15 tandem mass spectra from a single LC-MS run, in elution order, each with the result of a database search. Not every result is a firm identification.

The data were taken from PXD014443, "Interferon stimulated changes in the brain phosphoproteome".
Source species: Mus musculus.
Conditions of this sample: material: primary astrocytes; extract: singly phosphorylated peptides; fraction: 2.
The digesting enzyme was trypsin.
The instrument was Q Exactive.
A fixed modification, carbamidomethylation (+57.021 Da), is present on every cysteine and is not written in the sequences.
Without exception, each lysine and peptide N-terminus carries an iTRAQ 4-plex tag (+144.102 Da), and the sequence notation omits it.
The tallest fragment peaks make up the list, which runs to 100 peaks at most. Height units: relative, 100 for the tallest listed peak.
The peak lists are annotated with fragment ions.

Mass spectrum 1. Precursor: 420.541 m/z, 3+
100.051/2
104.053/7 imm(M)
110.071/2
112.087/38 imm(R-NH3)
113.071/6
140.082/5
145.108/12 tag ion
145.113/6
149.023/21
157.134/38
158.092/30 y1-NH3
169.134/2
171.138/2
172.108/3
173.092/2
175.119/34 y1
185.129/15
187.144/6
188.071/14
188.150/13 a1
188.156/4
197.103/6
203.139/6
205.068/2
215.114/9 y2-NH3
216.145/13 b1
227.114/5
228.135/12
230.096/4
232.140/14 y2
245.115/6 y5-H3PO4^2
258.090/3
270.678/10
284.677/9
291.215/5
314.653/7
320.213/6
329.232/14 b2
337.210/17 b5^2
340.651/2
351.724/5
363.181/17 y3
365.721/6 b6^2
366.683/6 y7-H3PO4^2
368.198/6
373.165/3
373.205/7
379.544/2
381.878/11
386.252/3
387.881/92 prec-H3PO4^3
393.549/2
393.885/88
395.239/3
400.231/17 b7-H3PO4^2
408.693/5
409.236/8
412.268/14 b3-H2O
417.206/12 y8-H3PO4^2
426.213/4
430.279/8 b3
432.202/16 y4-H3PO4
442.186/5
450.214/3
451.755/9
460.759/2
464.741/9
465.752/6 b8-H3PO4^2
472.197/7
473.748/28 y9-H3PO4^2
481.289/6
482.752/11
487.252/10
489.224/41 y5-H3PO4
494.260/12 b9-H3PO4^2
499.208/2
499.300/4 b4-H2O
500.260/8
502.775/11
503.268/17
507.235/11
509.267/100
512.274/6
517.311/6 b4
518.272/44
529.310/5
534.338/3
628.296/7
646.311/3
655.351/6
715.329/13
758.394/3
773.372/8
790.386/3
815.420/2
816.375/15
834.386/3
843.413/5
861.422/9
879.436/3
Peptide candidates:
- ALTSRGS(ph)MGR | strong
Elemental formula: C44[13C]3H87N17[15N]O18PS | Backbone bonds with an ion: 9 of 9

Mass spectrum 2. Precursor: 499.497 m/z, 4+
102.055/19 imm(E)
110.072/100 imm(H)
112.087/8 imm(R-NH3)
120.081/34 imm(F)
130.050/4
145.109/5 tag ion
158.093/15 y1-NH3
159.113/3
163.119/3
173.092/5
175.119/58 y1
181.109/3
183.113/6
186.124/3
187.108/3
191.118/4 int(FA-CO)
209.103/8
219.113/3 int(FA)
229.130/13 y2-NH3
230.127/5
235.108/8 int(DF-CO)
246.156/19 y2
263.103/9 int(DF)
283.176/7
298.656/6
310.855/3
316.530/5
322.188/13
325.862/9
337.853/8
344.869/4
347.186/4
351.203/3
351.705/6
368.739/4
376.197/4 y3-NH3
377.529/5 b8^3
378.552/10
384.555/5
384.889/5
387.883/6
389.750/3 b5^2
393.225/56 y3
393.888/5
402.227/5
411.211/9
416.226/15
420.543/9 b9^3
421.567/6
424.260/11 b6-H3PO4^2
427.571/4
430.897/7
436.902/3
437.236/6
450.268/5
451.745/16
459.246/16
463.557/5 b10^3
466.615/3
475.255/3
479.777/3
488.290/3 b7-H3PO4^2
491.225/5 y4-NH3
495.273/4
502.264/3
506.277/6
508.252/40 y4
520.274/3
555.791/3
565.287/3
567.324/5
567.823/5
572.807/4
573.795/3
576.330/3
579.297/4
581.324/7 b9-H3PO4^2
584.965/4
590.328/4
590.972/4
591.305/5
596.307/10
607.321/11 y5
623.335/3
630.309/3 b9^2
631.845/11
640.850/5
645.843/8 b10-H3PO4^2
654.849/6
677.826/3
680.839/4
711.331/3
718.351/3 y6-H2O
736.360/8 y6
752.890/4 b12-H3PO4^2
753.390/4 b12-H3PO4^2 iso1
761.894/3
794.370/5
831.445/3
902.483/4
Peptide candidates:
- HALRRS(ph)QGEEVDFAR | very strong
Elemental formula: C78[13C]3H132N28[15N]O28P | Backbone bonds with an ion: 8 of 14

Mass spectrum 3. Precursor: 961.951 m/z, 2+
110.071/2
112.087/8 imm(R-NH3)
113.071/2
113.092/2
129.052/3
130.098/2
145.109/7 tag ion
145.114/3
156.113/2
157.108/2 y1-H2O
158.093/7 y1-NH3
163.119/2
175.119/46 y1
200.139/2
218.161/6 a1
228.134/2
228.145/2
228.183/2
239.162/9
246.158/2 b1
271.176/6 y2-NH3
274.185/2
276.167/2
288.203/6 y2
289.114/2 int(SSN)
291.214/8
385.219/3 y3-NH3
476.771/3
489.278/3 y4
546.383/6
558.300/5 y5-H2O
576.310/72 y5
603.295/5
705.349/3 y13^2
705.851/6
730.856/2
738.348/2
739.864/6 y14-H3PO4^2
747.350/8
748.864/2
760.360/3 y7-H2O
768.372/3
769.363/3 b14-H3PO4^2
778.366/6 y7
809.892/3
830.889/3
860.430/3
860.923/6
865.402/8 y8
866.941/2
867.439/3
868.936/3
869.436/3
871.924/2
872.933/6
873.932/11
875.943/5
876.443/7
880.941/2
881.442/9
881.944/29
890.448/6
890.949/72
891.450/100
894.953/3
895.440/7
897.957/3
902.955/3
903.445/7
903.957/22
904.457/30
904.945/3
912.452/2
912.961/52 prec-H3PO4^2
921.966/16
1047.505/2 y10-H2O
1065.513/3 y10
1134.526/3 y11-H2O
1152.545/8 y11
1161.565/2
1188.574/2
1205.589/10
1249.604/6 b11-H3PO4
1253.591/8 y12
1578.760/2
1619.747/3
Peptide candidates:
- TTS(ph)RTSSLSSDSSNLR | weak
- TT(ph)SRTSSLSSDSSNLR | weak
- T(ph)TSRTSSLSSDSSNLR | very weak
The site of the modification is ambiguous.

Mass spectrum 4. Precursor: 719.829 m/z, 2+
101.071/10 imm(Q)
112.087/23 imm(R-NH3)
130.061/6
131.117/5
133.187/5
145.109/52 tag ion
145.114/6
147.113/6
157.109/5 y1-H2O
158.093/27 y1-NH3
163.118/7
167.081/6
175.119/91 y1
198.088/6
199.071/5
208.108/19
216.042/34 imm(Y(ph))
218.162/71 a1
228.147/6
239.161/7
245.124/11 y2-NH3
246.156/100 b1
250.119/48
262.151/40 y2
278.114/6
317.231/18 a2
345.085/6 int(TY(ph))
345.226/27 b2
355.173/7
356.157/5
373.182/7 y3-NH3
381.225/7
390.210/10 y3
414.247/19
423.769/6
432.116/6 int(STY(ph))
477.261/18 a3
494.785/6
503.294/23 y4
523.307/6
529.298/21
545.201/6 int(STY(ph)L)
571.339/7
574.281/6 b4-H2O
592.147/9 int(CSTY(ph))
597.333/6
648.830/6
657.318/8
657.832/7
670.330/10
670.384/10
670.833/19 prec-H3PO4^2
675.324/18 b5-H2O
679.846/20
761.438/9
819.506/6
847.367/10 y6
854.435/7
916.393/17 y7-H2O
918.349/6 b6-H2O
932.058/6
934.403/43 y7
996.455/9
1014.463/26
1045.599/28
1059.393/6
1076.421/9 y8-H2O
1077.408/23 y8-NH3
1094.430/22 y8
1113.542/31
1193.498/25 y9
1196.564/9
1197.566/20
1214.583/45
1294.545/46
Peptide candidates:
- TVCSTY(ph)LQSR | very strong
Elemental formula: C54[13C]3H96N16[15N]O22PS | Backbone bonds with an ion: 8 of 9

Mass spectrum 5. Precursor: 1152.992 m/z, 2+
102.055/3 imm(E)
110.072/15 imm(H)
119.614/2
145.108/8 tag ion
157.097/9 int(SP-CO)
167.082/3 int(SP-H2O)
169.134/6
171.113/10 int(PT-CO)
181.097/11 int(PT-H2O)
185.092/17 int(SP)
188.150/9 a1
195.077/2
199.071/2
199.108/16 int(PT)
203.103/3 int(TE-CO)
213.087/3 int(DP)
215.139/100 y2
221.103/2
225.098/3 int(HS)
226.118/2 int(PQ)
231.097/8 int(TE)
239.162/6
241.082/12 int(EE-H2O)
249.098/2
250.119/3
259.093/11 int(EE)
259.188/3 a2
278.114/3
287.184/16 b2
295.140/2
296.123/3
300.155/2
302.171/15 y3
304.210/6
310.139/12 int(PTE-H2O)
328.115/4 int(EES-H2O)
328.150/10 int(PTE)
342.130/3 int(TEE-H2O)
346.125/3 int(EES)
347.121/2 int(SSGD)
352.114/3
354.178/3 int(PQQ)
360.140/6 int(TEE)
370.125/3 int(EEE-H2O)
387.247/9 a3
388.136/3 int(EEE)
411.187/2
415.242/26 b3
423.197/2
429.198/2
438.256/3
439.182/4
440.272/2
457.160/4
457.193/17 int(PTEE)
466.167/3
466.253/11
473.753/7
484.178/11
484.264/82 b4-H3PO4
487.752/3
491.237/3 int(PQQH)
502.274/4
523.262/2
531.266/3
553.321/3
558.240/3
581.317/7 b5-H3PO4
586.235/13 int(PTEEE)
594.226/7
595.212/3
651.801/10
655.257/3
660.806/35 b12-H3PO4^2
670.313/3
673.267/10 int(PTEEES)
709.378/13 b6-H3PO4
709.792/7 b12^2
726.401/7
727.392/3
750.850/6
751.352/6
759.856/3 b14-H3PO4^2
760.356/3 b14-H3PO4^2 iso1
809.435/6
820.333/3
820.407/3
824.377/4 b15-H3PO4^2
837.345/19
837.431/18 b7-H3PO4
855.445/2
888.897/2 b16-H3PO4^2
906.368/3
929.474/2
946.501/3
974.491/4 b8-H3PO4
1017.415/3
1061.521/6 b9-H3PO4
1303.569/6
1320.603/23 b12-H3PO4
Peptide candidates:
- AAQS(ph)PQQHSSGDPTEEESPV | strong
- AAQSPQQHS(ph)SGDPTEEESPV | very weak
The site of the modification is ambiguous.
Elemental formula: C88[13C]3H142N26[15N]O41P | Backbone bonds with an ion: 5 of 19

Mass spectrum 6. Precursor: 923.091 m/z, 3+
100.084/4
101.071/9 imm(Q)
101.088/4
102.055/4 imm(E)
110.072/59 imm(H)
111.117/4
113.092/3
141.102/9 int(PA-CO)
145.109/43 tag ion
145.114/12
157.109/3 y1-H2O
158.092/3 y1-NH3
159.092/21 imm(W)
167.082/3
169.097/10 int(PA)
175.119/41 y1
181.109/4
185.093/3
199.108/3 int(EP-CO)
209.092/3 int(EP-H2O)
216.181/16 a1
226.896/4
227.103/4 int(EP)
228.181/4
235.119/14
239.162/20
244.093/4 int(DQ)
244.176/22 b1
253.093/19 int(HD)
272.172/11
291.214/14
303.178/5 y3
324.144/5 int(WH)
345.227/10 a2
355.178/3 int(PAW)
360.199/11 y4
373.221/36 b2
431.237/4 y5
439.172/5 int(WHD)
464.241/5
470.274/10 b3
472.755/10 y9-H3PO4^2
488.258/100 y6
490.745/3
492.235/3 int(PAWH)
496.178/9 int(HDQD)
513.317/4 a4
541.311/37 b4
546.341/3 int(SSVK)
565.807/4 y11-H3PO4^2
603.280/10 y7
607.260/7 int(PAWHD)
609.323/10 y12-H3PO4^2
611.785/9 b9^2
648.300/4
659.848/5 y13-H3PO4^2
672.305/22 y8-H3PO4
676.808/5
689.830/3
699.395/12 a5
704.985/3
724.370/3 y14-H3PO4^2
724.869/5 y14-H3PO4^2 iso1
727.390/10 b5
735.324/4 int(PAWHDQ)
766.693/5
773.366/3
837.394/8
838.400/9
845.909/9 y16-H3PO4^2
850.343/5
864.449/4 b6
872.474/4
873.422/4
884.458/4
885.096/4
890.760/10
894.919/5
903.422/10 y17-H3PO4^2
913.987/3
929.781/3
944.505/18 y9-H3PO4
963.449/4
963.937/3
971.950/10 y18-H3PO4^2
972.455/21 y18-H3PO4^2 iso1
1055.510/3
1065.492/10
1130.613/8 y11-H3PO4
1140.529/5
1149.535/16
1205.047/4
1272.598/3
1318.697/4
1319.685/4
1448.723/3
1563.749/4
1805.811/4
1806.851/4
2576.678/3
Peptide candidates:
- VEPAWHDQDETSSVKS(ph)DGAGGAR | very strong
Elemental formula: C107[13C]6H176N33[15N]2O44P | Backbone bonds with an ion: 13 of 22

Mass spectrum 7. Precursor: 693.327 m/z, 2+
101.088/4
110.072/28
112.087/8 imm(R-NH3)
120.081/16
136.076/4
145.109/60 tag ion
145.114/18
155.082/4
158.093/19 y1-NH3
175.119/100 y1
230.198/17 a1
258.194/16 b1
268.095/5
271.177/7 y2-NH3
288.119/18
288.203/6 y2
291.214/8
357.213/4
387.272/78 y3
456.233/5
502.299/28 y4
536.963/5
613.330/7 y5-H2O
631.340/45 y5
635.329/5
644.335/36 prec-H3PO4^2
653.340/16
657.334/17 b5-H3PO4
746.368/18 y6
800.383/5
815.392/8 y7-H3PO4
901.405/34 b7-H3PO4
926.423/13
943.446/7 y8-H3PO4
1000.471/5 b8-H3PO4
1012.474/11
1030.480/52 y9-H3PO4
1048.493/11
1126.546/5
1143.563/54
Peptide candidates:
- LSQS(ph)DEDVIR | strong
Elemental formula: C51[13C]3H93N15[15N]O24P | Backbone bonds with an ion: 7 of 9

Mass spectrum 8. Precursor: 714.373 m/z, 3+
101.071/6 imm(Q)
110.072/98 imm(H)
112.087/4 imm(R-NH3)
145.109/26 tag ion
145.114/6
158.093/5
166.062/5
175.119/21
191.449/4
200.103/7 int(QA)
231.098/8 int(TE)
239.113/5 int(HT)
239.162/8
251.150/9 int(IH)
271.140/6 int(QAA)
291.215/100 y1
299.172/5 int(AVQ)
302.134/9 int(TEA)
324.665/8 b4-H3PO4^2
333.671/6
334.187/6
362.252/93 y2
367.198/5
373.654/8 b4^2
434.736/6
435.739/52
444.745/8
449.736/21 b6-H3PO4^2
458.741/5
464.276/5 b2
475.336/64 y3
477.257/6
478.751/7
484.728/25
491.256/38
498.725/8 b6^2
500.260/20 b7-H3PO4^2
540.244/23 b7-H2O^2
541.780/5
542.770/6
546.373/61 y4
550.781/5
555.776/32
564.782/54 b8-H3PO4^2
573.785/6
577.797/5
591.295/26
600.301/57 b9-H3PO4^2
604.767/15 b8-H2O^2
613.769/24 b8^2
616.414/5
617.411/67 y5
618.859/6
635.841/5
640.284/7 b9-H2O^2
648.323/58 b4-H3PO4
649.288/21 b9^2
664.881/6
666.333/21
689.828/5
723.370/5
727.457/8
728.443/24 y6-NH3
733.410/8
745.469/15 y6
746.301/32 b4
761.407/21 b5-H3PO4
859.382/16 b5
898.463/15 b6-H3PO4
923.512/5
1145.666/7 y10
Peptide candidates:
- YRS(ph)DIHTEAVQAALAK | very strong
Elemental formula: C85[13C]6H150N25[15N]2O30P | Backbone bonds with an ion: 12 of 15

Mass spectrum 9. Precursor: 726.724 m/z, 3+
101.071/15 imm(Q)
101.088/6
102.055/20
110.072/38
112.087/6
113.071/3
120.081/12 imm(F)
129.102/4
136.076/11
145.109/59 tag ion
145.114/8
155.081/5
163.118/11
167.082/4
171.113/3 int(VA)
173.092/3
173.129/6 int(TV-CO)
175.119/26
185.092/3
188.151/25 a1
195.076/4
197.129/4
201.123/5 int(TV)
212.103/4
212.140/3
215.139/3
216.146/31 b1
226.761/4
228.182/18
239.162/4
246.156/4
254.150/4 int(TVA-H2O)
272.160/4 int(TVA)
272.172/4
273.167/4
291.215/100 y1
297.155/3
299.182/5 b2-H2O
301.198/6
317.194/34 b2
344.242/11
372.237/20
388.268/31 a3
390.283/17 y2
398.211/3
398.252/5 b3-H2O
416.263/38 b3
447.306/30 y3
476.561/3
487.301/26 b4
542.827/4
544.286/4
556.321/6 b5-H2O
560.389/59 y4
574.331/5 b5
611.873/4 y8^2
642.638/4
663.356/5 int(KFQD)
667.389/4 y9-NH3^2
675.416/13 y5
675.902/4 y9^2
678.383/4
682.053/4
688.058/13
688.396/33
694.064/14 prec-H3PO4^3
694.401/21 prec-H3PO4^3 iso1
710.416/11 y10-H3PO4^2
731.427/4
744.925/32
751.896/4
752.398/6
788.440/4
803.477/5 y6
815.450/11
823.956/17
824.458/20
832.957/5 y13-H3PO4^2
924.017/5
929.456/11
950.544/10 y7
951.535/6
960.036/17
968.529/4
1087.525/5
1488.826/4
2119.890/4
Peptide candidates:
- ATVASSS(ph)QKFQDLGVK | strong
- ATVASS(ph)SQKFQDLGVK | very weak
The site of the modification is ambiguous.
Elemental formula: C84[13C]9H157N23[15N]3O31P | Backbone bonds with an ion: 14 of 15

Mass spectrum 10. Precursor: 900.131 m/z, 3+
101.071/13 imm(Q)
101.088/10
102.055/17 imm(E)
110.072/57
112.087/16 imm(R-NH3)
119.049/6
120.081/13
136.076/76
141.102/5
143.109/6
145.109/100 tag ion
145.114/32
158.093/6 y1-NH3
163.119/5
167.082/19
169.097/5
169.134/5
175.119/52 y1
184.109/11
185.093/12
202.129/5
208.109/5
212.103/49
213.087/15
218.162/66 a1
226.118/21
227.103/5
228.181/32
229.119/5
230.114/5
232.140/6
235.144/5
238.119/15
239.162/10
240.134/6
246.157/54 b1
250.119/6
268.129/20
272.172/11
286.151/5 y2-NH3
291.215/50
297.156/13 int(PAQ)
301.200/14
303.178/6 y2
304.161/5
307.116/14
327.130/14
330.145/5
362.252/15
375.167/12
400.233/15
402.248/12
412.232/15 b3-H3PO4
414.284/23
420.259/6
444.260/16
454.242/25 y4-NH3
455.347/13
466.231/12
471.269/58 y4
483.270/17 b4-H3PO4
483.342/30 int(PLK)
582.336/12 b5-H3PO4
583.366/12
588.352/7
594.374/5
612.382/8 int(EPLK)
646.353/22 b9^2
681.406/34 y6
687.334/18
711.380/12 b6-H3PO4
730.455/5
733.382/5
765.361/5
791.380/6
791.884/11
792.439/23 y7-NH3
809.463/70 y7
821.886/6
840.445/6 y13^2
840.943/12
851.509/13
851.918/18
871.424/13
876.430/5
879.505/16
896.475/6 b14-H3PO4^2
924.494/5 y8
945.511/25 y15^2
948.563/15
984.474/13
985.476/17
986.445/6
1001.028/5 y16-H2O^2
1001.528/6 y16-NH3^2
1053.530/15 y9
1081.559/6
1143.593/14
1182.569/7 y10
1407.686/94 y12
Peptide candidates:
- TPS(ph)AVEPLKPQEEDQPIPAQR | very strong
Elemental formula: C109[13C]6H189N30[15N]2O40P | Backbone bonds with an ion: 12 of 20

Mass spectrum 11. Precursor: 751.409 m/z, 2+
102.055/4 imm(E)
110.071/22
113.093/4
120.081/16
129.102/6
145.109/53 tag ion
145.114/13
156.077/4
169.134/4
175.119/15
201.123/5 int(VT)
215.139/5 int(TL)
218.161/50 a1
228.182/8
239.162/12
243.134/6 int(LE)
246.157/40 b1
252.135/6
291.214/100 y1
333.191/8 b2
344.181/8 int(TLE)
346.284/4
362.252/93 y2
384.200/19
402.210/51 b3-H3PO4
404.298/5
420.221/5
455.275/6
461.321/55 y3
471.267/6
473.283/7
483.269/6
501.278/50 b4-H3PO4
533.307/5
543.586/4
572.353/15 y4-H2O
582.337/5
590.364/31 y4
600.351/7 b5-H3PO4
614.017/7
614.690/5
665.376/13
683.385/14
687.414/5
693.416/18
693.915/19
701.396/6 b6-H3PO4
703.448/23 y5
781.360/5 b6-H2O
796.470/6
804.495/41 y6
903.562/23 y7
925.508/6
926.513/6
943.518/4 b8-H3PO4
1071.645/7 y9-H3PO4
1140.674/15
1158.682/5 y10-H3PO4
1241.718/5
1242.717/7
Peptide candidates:
- TSS(ph)VVTLEVAK | very strong
Elemental formula: C57[13C]6H113N14[15N]2O23P | Backbone bonds with an ion: 9 of 10

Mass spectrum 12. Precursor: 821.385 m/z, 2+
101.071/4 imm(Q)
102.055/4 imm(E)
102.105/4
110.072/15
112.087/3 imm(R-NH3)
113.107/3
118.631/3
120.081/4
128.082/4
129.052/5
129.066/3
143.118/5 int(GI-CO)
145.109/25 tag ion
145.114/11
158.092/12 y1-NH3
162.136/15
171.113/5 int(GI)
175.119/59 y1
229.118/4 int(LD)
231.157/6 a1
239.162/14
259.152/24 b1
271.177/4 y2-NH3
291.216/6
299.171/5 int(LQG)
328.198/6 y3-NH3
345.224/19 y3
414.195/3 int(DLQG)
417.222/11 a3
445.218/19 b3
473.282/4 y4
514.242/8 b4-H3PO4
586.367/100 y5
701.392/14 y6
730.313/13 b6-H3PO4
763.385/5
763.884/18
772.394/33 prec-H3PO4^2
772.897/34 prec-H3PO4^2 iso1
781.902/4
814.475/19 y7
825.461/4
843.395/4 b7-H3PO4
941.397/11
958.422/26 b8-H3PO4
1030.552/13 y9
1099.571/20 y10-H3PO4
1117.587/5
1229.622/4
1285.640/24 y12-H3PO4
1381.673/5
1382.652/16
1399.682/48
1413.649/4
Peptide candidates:
- NGES(ph)SELDLQGIR | very strong
Elemental formula: C61[13C]3H109N19[15N]O28P | Backbone bonds with an ion: 9 of 12

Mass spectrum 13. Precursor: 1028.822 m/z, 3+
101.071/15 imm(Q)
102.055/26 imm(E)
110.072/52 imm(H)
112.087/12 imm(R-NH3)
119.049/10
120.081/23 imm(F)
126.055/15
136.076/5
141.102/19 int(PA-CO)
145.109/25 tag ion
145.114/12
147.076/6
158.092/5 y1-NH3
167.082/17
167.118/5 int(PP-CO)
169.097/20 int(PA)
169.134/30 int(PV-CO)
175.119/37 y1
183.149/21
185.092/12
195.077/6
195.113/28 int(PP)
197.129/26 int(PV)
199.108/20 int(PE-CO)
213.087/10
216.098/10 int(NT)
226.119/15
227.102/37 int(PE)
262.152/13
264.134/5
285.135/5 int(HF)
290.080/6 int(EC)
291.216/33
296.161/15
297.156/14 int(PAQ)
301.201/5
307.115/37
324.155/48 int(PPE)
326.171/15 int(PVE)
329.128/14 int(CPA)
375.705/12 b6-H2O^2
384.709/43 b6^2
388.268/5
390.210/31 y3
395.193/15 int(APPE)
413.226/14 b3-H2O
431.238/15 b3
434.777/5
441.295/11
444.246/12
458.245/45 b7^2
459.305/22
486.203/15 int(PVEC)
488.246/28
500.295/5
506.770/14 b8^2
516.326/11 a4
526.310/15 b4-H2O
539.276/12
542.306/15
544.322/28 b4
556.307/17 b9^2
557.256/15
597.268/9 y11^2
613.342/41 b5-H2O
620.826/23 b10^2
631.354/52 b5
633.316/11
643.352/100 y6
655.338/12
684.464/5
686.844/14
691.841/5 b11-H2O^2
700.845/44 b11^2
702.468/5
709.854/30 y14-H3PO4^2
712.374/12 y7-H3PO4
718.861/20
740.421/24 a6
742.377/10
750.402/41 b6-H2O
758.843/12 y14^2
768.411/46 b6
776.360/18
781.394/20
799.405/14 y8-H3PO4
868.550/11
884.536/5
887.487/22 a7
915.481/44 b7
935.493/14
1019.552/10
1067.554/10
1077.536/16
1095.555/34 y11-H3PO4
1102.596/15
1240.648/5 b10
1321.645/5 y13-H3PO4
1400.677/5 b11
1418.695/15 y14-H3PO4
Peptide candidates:
- ANTLSHFPVECPAPPEPAQSS(ph)PGVSQR | strong
Elemental formula: C127[13C]3H203N37[15N]O45PS | Backbone bonds with an ion: 14 of 26

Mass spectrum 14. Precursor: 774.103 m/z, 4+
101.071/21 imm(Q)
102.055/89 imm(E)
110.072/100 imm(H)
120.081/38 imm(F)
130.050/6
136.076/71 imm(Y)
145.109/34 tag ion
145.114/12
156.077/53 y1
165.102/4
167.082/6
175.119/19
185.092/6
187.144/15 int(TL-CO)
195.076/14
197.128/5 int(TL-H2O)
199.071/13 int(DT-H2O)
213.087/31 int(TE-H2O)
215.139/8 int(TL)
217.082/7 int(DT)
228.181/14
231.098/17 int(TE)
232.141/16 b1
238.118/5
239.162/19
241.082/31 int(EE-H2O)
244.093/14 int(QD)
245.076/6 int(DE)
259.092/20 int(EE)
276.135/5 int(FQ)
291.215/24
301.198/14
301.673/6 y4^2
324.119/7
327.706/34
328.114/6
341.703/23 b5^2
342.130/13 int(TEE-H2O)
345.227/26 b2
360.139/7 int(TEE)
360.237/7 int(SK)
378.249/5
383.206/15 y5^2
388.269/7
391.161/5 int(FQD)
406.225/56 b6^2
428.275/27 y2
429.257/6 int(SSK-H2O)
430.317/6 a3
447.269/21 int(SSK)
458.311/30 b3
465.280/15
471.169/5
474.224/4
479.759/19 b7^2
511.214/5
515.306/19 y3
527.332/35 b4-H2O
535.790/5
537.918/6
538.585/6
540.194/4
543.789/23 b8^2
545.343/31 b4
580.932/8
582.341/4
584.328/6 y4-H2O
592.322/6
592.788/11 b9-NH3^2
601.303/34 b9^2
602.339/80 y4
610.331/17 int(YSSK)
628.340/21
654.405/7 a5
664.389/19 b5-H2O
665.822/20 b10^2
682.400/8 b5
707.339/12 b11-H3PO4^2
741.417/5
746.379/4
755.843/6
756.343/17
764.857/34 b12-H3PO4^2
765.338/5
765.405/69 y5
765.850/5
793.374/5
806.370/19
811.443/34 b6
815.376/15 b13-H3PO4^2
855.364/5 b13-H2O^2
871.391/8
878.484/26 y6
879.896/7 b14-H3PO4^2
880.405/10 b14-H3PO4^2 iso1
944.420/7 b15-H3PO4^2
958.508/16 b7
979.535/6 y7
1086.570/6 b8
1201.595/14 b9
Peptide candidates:
- SLLSHEFQDET(ph)DTEEETLYSSKH | strong
- SLLSHEFQDETDT(ph)EEETLYSSKH | very weak
The site of the modification is ambiguous.
Elemental formula: C124[13C]6H198N31[15N]2O52P | Backbone bonds with an ion: 17 of 22

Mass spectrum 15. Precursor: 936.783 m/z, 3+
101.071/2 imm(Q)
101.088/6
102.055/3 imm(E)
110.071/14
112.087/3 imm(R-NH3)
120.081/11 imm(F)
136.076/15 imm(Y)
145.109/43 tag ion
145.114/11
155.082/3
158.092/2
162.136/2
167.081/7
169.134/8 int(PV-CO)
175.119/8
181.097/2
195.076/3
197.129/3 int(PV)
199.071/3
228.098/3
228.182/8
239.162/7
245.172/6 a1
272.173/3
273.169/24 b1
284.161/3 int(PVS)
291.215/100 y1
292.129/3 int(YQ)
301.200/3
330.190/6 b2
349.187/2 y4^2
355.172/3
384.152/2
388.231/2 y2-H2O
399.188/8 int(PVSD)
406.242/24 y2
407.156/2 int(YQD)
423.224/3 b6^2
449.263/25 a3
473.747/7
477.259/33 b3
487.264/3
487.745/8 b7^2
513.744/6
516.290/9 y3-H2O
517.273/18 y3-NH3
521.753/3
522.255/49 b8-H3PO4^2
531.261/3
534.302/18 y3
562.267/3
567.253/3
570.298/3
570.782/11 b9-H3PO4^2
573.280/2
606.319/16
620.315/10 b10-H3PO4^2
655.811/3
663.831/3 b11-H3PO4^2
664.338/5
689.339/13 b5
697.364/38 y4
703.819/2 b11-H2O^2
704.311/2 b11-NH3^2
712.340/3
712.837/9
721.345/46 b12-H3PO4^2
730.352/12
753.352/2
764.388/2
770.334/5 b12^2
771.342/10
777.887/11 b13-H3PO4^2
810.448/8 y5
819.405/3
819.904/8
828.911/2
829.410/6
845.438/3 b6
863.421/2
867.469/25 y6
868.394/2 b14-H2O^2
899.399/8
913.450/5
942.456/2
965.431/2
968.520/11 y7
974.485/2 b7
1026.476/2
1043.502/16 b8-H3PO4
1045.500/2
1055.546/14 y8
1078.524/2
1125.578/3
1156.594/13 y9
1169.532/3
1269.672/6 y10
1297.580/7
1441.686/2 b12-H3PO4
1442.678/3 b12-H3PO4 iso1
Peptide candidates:
- QGFPDRES(ph)PVSDLTSTGLYQDK | very strong
Elemental formula: C113[13C]6H187N30[15N]2O44P | Backbone bonds with an ion: 16 of 21